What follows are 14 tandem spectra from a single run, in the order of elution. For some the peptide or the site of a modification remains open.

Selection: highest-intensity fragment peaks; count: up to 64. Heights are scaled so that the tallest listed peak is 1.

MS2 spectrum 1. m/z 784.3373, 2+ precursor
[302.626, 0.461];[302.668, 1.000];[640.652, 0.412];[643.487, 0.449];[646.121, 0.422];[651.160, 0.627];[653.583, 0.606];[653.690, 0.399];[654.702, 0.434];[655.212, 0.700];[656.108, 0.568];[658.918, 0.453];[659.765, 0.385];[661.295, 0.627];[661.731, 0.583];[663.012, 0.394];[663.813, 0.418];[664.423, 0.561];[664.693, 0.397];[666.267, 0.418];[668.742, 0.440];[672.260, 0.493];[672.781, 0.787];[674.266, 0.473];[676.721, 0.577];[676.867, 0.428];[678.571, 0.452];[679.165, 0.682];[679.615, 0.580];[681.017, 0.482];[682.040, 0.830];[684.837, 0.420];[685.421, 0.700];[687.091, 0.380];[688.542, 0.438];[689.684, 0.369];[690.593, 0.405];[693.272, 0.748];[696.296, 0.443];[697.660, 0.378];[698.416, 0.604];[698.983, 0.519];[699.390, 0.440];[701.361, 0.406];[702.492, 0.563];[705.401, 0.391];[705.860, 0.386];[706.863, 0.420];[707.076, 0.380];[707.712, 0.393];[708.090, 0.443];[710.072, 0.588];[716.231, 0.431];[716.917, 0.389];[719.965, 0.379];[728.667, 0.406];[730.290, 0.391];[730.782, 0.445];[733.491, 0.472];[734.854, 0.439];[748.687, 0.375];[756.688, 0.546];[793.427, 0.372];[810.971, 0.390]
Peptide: AYC(+57.02)IGMVWDC(+57.02)HR - 35%
Labelled peaks: b6+ = 696.296

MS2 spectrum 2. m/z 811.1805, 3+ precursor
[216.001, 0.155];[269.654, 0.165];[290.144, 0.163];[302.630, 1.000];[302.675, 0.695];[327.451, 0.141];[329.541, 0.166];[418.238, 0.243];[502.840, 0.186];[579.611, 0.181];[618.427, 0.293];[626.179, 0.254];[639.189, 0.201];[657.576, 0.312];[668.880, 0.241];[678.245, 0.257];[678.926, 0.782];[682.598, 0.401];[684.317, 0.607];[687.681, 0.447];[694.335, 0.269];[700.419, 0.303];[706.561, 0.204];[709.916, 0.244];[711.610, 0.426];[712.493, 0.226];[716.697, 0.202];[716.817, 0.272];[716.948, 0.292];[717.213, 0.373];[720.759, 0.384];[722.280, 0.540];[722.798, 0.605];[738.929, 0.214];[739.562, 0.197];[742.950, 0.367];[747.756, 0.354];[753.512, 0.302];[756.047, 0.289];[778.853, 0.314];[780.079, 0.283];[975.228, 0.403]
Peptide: none found

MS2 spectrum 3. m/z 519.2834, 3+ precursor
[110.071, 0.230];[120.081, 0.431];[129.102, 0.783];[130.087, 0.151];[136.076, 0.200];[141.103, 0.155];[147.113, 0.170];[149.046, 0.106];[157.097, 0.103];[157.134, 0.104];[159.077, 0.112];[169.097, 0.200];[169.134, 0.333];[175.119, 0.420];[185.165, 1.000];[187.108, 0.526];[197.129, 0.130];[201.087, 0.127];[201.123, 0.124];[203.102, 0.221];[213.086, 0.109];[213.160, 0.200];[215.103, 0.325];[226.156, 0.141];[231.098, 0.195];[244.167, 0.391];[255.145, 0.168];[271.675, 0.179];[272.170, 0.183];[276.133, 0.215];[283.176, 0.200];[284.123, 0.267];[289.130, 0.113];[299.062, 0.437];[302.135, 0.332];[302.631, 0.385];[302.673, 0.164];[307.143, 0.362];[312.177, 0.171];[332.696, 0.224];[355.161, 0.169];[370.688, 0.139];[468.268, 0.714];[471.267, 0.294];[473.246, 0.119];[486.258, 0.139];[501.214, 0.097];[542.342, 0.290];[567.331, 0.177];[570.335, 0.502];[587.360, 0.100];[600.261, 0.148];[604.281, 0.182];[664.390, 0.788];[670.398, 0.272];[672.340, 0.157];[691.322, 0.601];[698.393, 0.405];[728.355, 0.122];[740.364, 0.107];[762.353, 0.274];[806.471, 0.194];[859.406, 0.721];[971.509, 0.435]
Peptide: VIDVSAPSKDGDKPK - 65%
Labelled peaks: y1-H2O+ = 129.102, y1-NH3+ = 130.087, y1+ = 147.113, a2+ = 185.165, b2+ = 213.160, y2-H2O+ = 226.156, y2+ = 244.167, y9++ = 486.258, y13++ = 672.340, y9+ = 971.509
Looks chimeric with: VRGGTVQPASSMNPR, 3+, precursor 519.60. Ions: y1+ = 175.119, y2+ = 272.170, b5+ = 471.267, b6+ = 570.335, y6+ = 691.322, b7+ = 698.393, y7+ = 762.353, y8+ = 859.406

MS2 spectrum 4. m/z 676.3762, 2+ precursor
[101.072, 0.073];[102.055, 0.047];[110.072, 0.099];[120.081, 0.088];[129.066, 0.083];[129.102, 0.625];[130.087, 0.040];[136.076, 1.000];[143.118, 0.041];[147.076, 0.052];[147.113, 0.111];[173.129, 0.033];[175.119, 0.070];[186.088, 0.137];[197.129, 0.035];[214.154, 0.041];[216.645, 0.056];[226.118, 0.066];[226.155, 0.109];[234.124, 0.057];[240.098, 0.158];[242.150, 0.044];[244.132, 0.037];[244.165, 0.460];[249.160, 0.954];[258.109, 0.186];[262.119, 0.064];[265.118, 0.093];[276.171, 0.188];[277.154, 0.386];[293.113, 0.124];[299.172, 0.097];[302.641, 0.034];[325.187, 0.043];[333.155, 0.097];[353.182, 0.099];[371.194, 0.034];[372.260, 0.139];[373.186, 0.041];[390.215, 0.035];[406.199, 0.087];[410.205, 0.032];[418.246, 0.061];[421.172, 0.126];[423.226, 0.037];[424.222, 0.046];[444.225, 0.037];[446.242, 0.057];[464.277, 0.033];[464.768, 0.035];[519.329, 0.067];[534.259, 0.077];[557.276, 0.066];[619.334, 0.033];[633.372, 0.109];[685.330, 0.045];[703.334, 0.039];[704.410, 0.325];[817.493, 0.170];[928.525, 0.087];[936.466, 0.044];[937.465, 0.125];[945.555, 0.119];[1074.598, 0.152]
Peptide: no peptide assigned

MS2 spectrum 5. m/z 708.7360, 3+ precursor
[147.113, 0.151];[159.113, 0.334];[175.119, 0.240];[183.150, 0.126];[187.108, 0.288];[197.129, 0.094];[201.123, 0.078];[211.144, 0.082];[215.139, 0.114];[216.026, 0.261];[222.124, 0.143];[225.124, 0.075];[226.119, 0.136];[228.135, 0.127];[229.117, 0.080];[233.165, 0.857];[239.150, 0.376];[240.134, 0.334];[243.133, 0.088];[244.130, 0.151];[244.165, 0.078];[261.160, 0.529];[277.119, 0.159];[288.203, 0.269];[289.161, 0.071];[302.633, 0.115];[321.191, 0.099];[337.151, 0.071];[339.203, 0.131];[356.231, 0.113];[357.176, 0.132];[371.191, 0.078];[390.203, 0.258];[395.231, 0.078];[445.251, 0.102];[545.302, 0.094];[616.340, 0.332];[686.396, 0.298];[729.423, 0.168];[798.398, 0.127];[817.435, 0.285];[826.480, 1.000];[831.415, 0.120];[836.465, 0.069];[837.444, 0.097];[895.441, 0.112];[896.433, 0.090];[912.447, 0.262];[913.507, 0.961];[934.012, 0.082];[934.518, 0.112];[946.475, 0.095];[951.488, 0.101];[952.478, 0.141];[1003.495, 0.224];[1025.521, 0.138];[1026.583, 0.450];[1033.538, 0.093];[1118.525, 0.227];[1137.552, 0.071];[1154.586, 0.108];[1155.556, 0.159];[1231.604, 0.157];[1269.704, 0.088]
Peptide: none found

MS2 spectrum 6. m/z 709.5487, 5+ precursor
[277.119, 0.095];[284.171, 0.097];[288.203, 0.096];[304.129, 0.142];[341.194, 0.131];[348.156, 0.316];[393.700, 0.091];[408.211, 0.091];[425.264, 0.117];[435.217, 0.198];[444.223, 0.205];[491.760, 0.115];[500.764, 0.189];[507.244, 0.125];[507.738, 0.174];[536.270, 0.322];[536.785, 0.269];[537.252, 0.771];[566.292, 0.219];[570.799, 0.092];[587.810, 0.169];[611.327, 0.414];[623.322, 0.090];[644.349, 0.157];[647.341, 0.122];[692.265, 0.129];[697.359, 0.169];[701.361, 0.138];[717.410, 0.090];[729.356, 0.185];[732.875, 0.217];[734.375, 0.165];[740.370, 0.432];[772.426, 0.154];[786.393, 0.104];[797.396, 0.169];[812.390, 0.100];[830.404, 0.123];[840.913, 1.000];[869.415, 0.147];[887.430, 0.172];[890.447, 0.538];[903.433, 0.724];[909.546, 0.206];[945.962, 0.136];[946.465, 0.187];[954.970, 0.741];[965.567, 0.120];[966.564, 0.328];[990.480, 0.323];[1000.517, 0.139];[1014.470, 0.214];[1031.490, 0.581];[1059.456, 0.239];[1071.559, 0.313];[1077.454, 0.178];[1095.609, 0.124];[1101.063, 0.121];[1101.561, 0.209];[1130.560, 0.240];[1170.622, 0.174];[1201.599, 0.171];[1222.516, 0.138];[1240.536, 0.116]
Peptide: no reliable match

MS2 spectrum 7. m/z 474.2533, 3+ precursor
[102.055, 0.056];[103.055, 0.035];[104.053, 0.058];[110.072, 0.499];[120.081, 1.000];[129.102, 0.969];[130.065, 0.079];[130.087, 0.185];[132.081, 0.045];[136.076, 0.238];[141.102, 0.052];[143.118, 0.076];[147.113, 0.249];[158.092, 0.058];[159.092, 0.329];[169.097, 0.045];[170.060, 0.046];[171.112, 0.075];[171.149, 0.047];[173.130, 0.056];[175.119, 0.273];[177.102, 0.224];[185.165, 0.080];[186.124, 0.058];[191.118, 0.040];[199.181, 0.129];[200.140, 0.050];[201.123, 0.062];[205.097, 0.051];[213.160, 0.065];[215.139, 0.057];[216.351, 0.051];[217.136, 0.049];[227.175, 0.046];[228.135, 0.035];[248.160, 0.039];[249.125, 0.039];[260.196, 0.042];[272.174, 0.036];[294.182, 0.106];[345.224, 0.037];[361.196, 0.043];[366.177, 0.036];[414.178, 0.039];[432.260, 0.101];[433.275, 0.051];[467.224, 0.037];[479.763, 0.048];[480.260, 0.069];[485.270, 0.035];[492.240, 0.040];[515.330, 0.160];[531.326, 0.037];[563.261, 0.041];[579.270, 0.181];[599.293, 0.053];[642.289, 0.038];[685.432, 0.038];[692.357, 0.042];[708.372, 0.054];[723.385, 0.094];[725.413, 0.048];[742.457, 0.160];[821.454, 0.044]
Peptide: GKFEHLDLWFK via the M+1 peak - 90%
Calculated mass: 1418.7347 Da
Labelled peaks: immonium E = 102.055, immonium H = 110.072, immonium F = 120.081, y1-H2O+ = 129.102, y1-NH3+ = 130.087, y1+ = 147.113, b3-H2O++ = 158.092, immonium W = 159.092, b2-NH3+ = 169.097, b2+ = 186.124, y2+ = 294.182, int. HLD = 366.177, int. FEH = 414.178, y7++ = 479.763, y3+ = 480.260, b5+ = 599.293, y5+ = 708.372, y6+ = 821.454

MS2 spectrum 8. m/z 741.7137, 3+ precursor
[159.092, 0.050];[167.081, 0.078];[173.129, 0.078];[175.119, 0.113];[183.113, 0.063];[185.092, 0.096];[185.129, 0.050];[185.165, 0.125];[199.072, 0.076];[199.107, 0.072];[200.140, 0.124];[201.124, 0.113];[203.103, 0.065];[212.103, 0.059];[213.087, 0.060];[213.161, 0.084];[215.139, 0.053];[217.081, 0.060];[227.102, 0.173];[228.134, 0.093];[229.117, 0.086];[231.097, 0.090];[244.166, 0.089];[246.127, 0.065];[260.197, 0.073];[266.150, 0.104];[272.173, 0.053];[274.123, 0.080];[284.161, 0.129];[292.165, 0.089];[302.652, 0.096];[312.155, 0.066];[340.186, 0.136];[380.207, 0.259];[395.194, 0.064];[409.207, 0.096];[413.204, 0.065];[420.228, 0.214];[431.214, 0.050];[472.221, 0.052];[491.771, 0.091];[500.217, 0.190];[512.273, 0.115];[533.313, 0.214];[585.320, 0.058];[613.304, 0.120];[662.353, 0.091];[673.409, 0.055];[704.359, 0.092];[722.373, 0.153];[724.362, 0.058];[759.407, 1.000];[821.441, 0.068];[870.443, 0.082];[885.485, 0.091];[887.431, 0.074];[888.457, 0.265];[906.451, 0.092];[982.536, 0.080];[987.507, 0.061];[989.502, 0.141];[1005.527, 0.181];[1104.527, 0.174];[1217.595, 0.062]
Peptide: TTPPPAPPPAPTNPALFDFM(+15.99)K - 15%; else ETVC(+57.02)QRLVFHKNMYELR - 15%
Labelled peaks, taking the likeliest candidate: b2-H2O+ = 185.092, b2+ = 203.103, b7+ = 662.353, y13-NH3++ = 724.362, b8+ = 759.407, y7+ = 887.431

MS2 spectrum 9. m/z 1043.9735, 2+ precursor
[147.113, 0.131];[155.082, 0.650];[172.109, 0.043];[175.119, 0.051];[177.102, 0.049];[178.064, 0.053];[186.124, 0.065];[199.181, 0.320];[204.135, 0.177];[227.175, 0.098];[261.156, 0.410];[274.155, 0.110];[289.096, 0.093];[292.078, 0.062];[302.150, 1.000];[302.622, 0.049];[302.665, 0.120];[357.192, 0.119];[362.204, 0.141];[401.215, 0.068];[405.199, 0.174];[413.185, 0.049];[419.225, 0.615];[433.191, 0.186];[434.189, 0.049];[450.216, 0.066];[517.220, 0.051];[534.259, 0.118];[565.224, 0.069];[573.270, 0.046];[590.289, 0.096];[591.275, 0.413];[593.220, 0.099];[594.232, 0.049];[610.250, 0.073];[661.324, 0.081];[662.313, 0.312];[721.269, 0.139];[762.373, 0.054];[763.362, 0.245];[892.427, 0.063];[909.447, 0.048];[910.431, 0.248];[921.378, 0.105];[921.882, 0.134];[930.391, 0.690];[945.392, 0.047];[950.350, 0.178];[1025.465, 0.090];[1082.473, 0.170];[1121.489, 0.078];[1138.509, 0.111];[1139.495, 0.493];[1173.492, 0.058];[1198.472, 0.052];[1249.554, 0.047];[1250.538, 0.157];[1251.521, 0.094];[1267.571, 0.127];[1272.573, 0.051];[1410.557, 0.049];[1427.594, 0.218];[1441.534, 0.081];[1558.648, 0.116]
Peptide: not identified
Part of the spectrum fits: IIPGFMC(+57.02)QGGDFTAGNGTGGK, 2+, precursor 1042.98. Ions: y1+ = 147.113, y2+ = 204.135, b2+ = 227.175, y3+ = 261.156, y4+ = 362.204, y5+ = 419.225, y7+ = 590.289, y8+ = 661.324, y9+ = 762.373, y10+ = 909.447, y13+ = 1138.509

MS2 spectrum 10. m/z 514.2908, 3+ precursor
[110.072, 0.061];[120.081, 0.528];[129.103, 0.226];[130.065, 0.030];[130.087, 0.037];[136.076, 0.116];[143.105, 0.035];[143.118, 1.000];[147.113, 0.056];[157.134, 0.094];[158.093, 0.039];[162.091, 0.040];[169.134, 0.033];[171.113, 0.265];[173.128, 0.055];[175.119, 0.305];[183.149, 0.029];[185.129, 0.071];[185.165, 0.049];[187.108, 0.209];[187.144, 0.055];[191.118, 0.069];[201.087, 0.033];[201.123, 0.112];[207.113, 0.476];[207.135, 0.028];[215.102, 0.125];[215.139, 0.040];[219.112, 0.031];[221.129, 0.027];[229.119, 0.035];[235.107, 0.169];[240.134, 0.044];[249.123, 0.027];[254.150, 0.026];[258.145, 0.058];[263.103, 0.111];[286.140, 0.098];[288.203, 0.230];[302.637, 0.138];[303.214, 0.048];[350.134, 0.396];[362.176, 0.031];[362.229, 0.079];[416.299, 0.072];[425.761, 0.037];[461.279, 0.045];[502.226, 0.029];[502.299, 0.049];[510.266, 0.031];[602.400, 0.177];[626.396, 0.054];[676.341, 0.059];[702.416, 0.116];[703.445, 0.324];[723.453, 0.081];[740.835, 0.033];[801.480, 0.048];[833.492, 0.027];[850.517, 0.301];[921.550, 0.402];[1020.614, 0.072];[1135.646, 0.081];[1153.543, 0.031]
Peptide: unassigned
Part of the spectrum fits: GLSFDVAFTSVLKR, 3+, precursor 513.96. Ions: b2+ = 171.113, y1+ = 175.119, b3+ = 258.145, y2+ = 303.214, y3+ = 416.299, y5+ = 602.400, y6+ = 703.445, y7+ = 850.517, y8+ = 921.550, y9+ = 1020.614, y10+ = 1135.646

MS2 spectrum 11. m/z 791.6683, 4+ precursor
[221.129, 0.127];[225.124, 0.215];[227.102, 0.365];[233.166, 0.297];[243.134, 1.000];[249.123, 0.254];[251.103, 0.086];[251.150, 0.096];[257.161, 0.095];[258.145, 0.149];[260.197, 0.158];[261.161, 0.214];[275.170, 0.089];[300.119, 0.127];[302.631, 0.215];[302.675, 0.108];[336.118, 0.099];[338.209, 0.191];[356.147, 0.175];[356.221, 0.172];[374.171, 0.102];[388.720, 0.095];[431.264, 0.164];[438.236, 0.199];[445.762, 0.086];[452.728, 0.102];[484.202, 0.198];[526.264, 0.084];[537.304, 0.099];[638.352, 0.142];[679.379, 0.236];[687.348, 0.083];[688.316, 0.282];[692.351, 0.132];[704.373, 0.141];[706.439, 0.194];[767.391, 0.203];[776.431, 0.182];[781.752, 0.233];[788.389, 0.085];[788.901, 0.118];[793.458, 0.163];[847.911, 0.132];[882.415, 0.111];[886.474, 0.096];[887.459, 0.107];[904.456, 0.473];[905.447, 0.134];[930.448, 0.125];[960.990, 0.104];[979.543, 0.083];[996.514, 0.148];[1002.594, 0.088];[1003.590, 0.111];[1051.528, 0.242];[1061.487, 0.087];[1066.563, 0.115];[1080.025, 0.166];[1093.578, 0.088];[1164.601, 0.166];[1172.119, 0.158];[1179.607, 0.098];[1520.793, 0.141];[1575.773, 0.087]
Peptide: no peptide assigned

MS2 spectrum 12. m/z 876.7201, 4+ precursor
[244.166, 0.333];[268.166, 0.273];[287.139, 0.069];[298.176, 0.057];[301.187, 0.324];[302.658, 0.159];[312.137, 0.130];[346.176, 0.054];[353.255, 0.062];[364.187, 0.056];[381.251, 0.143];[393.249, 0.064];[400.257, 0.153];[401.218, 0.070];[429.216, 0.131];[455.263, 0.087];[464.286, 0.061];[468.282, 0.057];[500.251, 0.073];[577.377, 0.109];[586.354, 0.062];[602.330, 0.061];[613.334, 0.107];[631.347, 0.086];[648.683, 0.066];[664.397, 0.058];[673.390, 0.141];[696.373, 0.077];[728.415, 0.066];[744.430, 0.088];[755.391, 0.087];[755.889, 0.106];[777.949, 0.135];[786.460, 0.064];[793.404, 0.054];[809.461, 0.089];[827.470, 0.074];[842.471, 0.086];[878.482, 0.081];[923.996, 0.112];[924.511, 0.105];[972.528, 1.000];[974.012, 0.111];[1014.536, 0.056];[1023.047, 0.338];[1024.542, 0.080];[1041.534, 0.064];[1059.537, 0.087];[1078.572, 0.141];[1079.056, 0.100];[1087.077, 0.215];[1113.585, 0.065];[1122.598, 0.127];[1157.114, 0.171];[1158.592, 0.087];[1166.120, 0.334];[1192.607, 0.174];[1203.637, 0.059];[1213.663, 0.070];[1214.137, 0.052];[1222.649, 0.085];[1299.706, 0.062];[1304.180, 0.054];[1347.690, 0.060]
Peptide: no reliable match

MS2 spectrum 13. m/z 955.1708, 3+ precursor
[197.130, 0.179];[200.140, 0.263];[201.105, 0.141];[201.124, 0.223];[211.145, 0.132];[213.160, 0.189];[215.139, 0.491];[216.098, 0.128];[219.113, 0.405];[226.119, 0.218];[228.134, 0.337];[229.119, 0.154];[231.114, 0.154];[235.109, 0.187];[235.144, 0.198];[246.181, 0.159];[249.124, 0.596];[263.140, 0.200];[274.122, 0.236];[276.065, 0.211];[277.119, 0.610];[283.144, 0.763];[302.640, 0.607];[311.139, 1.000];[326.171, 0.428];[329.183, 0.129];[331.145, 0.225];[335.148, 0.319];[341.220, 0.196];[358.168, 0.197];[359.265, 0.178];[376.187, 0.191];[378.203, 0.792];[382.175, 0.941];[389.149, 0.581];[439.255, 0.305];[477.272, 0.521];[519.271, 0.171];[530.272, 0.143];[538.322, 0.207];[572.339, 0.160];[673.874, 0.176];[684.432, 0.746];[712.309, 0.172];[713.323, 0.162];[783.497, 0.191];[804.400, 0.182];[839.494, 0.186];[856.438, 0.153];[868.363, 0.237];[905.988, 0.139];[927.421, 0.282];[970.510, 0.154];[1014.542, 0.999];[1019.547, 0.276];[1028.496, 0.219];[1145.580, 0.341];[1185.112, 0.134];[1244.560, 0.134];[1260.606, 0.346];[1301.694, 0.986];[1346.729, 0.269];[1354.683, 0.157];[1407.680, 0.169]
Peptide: none found

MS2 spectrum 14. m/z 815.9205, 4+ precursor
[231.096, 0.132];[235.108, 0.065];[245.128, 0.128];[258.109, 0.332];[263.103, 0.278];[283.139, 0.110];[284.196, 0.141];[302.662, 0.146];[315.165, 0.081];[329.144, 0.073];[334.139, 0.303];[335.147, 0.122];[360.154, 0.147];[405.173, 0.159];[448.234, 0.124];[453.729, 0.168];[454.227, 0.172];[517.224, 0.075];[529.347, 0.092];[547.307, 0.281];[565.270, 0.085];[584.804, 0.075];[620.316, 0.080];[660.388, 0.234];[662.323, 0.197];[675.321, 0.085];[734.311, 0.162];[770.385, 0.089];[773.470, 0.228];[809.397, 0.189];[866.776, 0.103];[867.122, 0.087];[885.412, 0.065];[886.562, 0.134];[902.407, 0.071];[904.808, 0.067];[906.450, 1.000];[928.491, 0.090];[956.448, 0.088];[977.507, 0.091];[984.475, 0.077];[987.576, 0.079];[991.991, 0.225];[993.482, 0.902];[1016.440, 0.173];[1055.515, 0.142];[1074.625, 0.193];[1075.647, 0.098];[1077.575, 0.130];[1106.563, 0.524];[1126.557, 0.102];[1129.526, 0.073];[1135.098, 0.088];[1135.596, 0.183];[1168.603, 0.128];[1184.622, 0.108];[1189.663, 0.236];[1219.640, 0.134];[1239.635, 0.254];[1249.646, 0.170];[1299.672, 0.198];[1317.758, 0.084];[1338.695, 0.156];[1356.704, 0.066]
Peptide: not identified

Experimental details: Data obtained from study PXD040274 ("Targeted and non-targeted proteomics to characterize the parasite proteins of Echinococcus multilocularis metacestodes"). Material from Echinococcus multilocularis was analysed. The study characterises the proteome of in vitro grown Echinococcus multilocularis metacestodes, comparing vesicle tissue, vesicle fluid and conditioned culture medium, plus vesicle fluid from infected mice, and uses targeted proteomics to follow uptake of HA-tagged antigen B subunits. Proteins were proteolysed with trypsin. Fragmentation type: HCD.